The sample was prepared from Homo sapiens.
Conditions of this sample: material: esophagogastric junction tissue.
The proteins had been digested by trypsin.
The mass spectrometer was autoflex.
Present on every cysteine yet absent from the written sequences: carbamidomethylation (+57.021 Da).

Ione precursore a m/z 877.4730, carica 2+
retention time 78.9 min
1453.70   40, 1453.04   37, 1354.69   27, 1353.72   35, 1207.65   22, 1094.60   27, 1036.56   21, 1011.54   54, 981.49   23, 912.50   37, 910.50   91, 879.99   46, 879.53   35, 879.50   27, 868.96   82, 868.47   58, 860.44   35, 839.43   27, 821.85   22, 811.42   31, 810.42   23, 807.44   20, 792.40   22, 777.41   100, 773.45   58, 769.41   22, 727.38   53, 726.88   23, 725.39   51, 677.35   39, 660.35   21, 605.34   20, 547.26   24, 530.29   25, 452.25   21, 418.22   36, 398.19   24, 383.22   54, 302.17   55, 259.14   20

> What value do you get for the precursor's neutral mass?
Computed: 1752.931 Da. Method: (m/z − 1.00728) × 2.

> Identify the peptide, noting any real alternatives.
SITVNDLTHLLEAAEK
Probability: 0.99

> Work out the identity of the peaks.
[(418.22, "y4"), (547.26, "y5"), (660.35, "y6"), (773.45, "y7"), (910.50, "y8"), (1011.54, "y9"), (1353.72, "y12"), (677.35, "y12^2"), (726.88, "y13^2"), (777.41, "y14^2"), (302.17, "b3"), (981.49, "b9"), (1094.60, "b10"), (1207.65, "b11"), (383.22, "b4-H2O"), (725.39, "b7-H2O"), (868.47, "parent-H2O^2"), (868.96, "parent-NH3^2")]

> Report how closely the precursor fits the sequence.
Computed m/z 877.4702, giving +3.2 ppm error.

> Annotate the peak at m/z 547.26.
Identity of m/z 547.26: y5 - the last 5 residues (EAAEK), charge 1+.